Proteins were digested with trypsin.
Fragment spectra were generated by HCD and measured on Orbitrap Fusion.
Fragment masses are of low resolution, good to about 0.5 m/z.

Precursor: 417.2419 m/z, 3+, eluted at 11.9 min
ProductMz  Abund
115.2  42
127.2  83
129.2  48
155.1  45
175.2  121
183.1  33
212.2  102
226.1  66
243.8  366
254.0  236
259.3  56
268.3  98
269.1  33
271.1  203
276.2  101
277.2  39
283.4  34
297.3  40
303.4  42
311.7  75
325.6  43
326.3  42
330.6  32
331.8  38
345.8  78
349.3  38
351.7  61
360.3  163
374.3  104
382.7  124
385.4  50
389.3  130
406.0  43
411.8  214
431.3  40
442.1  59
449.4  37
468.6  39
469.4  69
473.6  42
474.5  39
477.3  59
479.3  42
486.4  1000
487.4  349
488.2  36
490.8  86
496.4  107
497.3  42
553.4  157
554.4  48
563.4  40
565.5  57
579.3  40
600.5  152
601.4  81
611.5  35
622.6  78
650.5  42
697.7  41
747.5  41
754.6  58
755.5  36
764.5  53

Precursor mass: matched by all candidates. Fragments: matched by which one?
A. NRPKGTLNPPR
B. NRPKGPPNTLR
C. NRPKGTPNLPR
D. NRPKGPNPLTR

D. Matches (b and y ions) = 10 for A, 17 for B, 11 for C and 20 for D.

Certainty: 0.99
Peak assignments: 175.2 is y1; 243.8 is y4^2+; 268.3 is b5-H2O^2+; 271.1 is b2; 276.2 is y2; 349.3 is y6^2+; 382.7 is b7^2+; 389.3 is y3; 431.3 is b8^2+; 469.4 is y4-NH3; 486.4 is y4; 487.4 is y4 isotope; 490.8 is y9^2+; 496.4 is b4; 497.3 is b4 isotope; 553.4 is b5; 554.4 is b5 isotope; 600.5 is y5; 650.5 is b6; 754.6 is y7; 755.5 is y7 isotope; 764.5 is b7